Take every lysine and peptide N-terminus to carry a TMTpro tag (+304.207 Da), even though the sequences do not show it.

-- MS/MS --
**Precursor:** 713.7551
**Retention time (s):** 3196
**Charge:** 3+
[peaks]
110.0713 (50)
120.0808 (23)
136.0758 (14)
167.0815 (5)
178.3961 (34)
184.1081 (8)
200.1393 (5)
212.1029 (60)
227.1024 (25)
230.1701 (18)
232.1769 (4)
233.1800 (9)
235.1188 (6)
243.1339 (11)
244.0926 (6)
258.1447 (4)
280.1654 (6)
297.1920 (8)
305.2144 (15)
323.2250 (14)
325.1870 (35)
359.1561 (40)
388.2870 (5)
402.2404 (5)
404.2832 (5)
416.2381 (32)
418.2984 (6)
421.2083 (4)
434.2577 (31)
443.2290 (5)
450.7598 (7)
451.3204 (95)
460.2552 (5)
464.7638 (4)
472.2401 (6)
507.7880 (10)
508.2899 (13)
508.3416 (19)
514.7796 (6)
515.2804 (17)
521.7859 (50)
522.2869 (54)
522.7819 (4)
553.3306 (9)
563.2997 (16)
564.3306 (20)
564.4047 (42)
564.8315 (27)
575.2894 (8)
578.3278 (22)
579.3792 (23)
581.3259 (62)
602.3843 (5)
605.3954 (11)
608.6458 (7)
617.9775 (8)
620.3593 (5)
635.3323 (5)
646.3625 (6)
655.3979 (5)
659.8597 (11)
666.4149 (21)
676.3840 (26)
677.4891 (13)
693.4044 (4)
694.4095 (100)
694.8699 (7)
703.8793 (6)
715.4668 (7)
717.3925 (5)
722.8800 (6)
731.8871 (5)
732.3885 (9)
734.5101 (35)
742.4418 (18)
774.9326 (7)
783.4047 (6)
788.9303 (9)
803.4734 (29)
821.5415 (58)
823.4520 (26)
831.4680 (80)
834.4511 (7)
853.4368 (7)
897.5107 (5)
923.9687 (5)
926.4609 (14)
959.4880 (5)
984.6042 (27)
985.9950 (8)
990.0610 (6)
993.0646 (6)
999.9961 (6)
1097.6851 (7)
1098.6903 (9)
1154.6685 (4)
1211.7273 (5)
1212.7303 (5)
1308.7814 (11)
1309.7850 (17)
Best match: EFIHPNLYSGLIK
Match confidence: 0.99
Alternative assignments: none close
PTMs: only the fixed ones | Monoisotopic mass: 2138.2385 Da | Precursor error: +2.3 ppm | Intensity explained: 62% | Backbone bonds with an ion: 12 of 12 | Organism: Saccharomyces cerevisiae | Neutral mass: 2138.243 Da
What each peak is: [(451.3204, "y1"), (564.4047, "y2"), (677.4891, "y3"), (734.5101, "y4"), (821.5415, "y5"), (984.6042, "y6"), (1097.6851, "y7"), (1211.7273, "y8"), (1308.7814, "y9"), (434.2577, "b1"), (581.3259, "b2"), (694.4095, "b3"), (831.4680, "b4"), (416.2381, "b4²⁺"), (464.7638, "b5²⁺"), (521.7859, "b6²⁺"), (578.3278, "b7²⁺"), (659.8597, "b8²⁺"), (731.8871, "b10²⁺"), (722.8800, "b10-H2O²⁺"), (553.3306, "a2"), (666.4149, "a3"), (803.4734, "a4"), (184.1081, "int. PN-CO"), (212.1029, "int. PN"), (235.1188, "int. HP"), (258.1447, "int. SGL"), (325.1870, "int. PNL"), (421.2083, "int. LYSG"), (110.0713, "Imm-H"), (120.0808, "Imm-F"), (136.0758, "Imm-Y"), (305.2144, "tag ion"), (522.2869, "b6²⁺ 13C"), (1098.6903, "y7 13C"), (1212.7303, "y8 13C"), (1309.7850, "y9 13C")]

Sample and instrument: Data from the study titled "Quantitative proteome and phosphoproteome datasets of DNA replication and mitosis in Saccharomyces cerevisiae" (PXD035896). Sample source (organism): Saccharomyces cerevisiae. Conditions of this sample: strain: W303; material: cells; genotype: wild type; medium: YEPD (yeast extract, peptone, glucose); method: TMT isobaric labelling. Cleavage enzyme: trypsin. These are HCD spectra.